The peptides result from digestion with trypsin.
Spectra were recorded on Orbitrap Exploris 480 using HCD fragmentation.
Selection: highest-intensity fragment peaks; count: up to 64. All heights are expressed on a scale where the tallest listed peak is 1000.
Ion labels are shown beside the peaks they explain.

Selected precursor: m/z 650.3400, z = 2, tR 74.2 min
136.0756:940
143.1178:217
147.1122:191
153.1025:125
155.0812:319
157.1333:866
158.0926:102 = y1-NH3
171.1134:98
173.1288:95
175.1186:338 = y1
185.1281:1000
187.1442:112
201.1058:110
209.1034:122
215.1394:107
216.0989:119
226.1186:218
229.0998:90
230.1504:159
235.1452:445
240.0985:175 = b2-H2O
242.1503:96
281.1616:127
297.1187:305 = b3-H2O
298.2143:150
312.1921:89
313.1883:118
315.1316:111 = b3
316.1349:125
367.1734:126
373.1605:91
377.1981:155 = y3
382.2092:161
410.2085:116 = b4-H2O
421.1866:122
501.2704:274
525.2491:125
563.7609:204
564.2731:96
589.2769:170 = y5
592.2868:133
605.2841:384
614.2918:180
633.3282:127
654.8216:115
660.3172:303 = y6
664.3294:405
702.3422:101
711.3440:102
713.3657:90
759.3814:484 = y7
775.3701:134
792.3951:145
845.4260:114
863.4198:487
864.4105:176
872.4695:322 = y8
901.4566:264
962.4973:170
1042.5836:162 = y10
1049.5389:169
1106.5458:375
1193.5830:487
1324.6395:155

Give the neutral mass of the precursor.
1298.665 Da [(m/z − 1.00728) × 2].

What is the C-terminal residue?
Arginine, i.e. R.

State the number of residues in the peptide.
Its length is 12 residues.

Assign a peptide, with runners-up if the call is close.
EQGLIVAPDMAR - very high, 99%